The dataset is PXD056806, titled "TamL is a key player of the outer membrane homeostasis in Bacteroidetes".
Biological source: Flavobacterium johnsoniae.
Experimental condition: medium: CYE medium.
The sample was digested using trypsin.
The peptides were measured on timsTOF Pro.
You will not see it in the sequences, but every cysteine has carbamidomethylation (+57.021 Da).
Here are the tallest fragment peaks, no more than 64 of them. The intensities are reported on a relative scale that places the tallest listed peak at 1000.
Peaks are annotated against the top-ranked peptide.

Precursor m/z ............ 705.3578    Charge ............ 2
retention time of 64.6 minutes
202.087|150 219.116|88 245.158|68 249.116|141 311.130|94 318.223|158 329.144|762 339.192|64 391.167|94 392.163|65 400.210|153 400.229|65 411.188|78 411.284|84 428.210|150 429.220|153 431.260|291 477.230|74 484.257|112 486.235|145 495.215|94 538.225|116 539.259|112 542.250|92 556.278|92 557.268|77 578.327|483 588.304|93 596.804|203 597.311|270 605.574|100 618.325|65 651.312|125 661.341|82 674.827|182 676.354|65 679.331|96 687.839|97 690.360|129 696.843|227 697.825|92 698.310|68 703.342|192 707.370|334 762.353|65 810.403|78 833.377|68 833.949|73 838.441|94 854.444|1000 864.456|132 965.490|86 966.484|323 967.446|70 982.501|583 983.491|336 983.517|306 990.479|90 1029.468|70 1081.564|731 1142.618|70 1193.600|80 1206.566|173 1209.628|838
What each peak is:
  311.130 b3-H2O
  329.144 b3
  411.188 b4-NH3
  428.210 b4
  431.260 y4
  538.225 int FEFN
  556.278 b5
  578.327 y5
  596.804 y10-NH3^2
  597.311 y10-NH3^2 13C
  696.843 precursor-NH3^2
  703.342 b6
  707.370 y6
  854.444 y7
  965.490 y8-NH3
  982.501 y8
  1081.564 y9
  1206.566 b10
  1209.628 y10
Best match: AEQVQFEFNIGK (99%)
Formula: C64H96N16O20; Monoisotopic mass: 1408.6987 Da; Cleavages seen: 8 of 11; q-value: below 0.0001; Observed mass: 1408.701 Da